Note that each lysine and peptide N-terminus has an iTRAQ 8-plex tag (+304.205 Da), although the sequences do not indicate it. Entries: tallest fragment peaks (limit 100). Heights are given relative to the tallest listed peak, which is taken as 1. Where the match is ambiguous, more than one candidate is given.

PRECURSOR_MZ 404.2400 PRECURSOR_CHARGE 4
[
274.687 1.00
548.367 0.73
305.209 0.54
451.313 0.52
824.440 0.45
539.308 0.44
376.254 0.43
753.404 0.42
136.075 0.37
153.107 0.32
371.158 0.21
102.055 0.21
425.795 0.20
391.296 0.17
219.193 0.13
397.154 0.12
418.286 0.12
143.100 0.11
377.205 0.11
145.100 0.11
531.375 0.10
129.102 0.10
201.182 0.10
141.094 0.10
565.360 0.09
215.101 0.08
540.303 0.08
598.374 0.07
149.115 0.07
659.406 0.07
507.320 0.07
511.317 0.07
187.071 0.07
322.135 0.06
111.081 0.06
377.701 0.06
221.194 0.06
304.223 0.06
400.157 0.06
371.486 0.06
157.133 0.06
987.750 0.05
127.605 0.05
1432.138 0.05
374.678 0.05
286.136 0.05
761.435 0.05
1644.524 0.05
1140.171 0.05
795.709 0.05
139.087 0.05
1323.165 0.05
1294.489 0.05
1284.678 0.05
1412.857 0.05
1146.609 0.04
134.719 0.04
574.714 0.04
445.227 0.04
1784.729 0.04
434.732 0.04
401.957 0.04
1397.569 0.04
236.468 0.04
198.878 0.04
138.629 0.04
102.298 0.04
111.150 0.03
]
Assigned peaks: y1 451.313, y2 548.367, y2++ 274.687, b2 539.308, b4 753.404, b5 824.440, a2 511.317, internal-DA 187.071, internal-VD 215.101, internal-VDA 286.136, imm. E 102.055, imm. Y 136.075, whole tag 305.209
Ranking:
  AYVDALEPK [99%]
Cleavages seen: 5 of 8
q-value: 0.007
Protein's organism: Phaeodactylum tricornutum
Observed mass: 1612.931 Da

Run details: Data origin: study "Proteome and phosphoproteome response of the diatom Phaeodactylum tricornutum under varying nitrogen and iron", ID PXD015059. The sample under study is from Phaeodactylum tricornutum. The protease here was trypsin. The experiment used LTQ Orbitrap Velos as its mass spectrometer.